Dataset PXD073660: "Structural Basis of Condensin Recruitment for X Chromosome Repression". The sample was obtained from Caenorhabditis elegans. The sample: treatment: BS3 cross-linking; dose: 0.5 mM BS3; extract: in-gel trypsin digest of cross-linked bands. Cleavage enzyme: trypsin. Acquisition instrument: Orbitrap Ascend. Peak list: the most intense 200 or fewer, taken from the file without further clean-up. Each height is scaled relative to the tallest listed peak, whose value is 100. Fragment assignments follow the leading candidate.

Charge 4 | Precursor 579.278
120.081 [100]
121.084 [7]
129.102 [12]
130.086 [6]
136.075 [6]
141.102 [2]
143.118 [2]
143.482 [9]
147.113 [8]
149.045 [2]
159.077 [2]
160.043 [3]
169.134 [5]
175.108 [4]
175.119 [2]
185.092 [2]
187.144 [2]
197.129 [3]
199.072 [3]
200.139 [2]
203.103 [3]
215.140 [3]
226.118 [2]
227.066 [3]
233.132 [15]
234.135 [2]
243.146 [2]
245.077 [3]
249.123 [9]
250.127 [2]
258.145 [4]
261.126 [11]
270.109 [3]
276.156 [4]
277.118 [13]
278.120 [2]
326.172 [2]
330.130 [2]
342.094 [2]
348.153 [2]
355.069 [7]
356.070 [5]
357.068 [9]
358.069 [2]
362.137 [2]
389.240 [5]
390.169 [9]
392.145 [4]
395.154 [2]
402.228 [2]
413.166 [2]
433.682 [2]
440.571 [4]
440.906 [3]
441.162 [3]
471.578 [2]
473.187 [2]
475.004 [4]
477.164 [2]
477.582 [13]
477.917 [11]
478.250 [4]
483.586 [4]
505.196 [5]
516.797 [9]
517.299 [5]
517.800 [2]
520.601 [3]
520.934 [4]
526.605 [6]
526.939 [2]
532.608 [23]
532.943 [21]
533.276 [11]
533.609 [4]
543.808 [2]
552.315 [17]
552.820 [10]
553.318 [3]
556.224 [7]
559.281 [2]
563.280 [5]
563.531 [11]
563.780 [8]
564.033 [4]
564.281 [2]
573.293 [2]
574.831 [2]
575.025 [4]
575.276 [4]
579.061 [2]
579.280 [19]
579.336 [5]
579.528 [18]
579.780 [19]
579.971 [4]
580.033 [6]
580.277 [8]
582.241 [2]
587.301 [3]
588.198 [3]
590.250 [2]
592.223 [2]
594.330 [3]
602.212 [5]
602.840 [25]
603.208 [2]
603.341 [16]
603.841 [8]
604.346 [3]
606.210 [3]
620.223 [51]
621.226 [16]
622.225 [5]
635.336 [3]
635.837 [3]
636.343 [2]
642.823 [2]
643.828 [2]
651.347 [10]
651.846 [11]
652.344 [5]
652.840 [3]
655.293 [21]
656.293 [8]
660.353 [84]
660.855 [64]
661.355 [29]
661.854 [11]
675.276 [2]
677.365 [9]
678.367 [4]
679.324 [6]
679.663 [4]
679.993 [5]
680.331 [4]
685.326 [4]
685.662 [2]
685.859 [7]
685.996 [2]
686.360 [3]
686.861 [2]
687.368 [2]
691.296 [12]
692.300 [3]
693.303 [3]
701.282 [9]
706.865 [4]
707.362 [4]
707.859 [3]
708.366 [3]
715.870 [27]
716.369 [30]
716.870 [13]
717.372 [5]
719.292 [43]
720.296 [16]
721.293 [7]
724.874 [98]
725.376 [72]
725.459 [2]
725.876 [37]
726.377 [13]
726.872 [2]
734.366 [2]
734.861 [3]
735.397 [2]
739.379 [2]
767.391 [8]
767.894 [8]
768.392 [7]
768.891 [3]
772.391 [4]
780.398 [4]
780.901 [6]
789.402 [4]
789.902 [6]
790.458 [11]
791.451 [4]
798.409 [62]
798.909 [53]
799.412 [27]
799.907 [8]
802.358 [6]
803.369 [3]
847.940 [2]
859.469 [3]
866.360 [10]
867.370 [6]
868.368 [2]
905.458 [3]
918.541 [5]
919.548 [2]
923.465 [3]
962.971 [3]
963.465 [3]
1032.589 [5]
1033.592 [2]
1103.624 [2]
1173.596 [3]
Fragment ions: F immonium = 120.08 | F immonium iso1 = 121.08 | y1-18 = 129.10 | y1-17 = 130.09 | y1 = 147.11 | b2-64 = 197.13 | int ED-18 = 227.07 | a2 = 233.13 | a2 iso1 = 234.14 | int NK = 243.15 | int ED = 245.08 | int FE-28 = 249.12 | int FE-28 iso1 = 250.13 | y2-18 = 258.15 | b2 = 261.13 | y2 = 276.16 | int FE = 277.12 | int FE iso1 = 278.12 | b3-64 = 326.17 | int DDV = 330.13 | y3 = 389.24 | b3 = 390.17 | int FED = 392.15 | y10(3+) = 402.23 | y11(3+) = 440.57 | y11(3+) iso1 = 440.91 | int LEDD = 473.19 | y12(3+) = 483.59 | b4 = 505.20 | y8(2+) = 516.80 | y8(2+) iso1 = 517.30 | y8(2+) iso2 = 517.80 | y13(3+) = 532.61 | y13(3+) iso1 = 532.94 | y13(3+) iso2 = 533.28 | y13(3+) iso3 = 533.61 | y9-17(2+) = 543.81 | y9(2+) = 552.32 | y9(2+) iso1 = 552.82 | y9(2+) iso2 = 553.32 | b5-64 = 556.22 | parent-64(4+) = 563.28 | parent-64(4+) iso1 = 563.53 | parent-64(4+) iso2 = 563.78 | parent-64(4+) iso3 = 564.03 | parent-17(4+) = 575.03 | parent-17(4+) iso1 = 575.28 | parent(4+) = 579.28 | parent(4+) iso1 = 579.53 | parent(4+) iso2 = 579.78 | parent(4+) iso3 = 580.03 | y10-17(2+) = 594.33 | b5-18 = 602.21 | y10(2+) = 602.84 | y10(2+) iso1 = 603.34 | y10(2+) iso2 = 603.84 | y10(2+) iso3 = 604.35 | b5 = 620.22 | b5 iso1 = 621.23 | b5 iso2 = 622.23 | y11-18(2+) = 651.35 | y11-17(2+) = 651.85 | y11-17(2+) iso1 = 652.34 | y11-17(2+) iso2 = 652.84 | b6-64 = 655.29 | b6-64 iso1 = 656.29 | y11(2+) = 660.35 | y11(2+) iso1 = 660.86 | y11(2+) iso2 = 661.36 | y11(2+) iso3 = 661.85 | y5 = 677.37 | y5 iso1 = 678.37 | y17(3+) = 685.33 | y17(3+) iso1 = 685.66 | y17(3+) iso2 = 686.00 | a6 = 691.30 | a6 iso1 = 692.30 | b6-18 = 701.28 | y12-18(2+) = 715.87 | y12-18(2+) iso1 = 716.37 | y12-18(2+) iso2 = 716.87 | y12-18(2+) iso3 = 717.37 | b6 = 719.29 | b6 iso1 = 720.30 | y12(2+) = 724.87 | y12(2+) iso1 = 725.38 | y12(2+) iso2 = 725.88 | y12(2+) iso3 = 726.38 | y13-18(2+) = 789.40 | y13-17(2+) = 789.90 | y13(2+) = 798.41 | y13(2+) iso1 = 798.91 | y13(2+) iso2 = 799.41 | y13(2+) iso3 = 799.91 | b7-64 = 802.36 | b7-64 iso1 = 803.37 | y14(2+) = 847.94 | b7 = 866.36 | b7 iso1 = 867.37 | b7 iso2 = 868.37 | y15(2+) = 905.46 | y7 = 918.54 | y7 iso1 = 919.55 | y16(2+) = 962.97 | y16(2+) iso1 = 963.47 | y8 = 1032.59 | y8 iso1 = 1033.59 | y9 = 1103.62
Suggested sequence: M[Oxidation]LEDDVFEDTANKIC[Carbamidomethyl]KLEK [0.99]
Modifications: oxidation on M1 and carbamidomethylation on C15
Theoretical neutral mass: 2313.0869 Da
Matched intensity: 81%
Bonds covered: 15 of 18
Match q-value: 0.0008
Source protein: Chromosome condensation protein dpy-27 (dpy-27, P48996)
Protein positions: 1112-1130
Measured neutral mass: 2313.083 Da
Order not fixed by the main ion series: M1-L2, K13-I14, C15-K16